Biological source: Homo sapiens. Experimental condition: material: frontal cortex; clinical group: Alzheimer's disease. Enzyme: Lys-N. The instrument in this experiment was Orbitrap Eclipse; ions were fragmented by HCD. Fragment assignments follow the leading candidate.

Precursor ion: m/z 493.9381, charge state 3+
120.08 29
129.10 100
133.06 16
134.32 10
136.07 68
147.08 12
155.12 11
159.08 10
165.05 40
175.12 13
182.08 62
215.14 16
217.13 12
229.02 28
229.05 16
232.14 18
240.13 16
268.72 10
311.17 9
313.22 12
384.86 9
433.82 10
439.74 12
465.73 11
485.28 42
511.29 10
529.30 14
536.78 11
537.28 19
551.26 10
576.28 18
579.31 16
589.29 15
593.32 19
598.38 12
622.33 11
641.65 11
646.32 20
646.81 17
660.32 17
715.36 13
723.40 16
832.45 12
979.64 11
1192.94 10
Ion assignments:
- y1 +Y, 182.08
- y4 +ELL, 537.28
- b3 +KAI, 313.22
- b5 +SE, 529.30
- b10²⁺, 536.78
- b11²⁺ +L, 593.32
- b5-H2O, 511.29
- imm. Y, 136.07
Sequence: KAISEQTGKELLY
Confidence: 99%
Modifications: none; Elemental formula: C66H110N16O22; Explained intensity: 25%; Bonds covered: 6 of 12; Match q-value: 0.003; From protein: ATP-citrate synthase (ACLY, P53396); Protein's organism: Homo sapiens; Observed mass: 1478.792 Da